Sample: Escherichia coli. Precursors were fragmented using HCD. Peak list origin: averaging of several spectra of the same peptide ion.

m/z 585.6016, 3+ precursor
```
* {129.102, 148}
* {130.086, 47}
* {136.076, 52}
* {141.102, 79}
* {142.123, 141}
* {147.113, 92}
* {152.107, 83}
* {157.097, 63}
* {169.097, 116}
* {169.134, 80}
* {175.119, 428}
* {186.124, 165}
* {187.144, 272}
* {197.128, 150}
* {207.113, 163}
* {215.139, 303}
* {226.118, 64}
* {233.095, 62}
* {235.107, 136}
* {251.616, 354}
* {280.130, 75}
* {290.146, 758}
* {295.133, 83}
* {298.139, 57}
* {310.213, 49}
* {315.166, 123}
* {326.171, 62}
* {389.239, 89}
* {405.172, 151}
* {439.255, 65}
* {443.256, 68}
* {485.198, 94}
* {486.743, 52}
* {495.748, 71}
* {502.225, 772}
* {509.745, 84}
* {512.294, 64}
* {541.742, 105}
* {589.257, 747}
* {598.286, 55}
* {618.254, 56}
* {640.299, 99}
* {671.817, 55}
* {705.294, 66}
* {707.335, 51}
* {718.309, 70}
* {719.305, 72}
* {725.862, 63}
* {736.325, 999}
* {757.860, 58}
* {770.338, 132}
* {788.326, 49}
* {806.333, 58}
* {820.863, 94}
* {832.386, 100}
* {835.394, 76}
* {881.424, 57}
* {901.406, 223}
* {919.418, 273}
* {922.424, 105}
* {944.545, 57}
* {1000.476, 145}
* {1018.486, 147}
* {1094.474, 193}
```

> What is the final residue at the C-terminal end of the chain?
The residue is arginine (R).

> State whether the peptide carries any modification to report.
Yes. Present: carboxymethylation on K5.

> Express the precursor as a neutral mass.
A neutral mass of 1753.783 Da follows from (m/z − 1.00728) × 3.

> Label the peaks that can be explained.
175.119 y1 +R, 290.146 y2 +D, 405.172 y3 +D, 502.225 y4 +P, 251.616 y4++, 589.257 y5 +S, 295.133 y5++, 736.325 y6 +F, 835.394 y7 +V, 922.424 y8 +S, 1094.474 y10 +GD, 215.139 b2 +LT, 485.198 y4-NH3, 718.309 y6-H2O, 719.305 y6-NH3, 197.128 b2-H2O, 187.144 a2, 207.113 internal-FS-CO, 233.095 internal-TM, 235.107 internal-FS

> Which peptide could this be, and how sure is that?
LTMEK(+58.01)GDSVFSPDDR (confident)

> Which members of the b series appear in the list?
b2.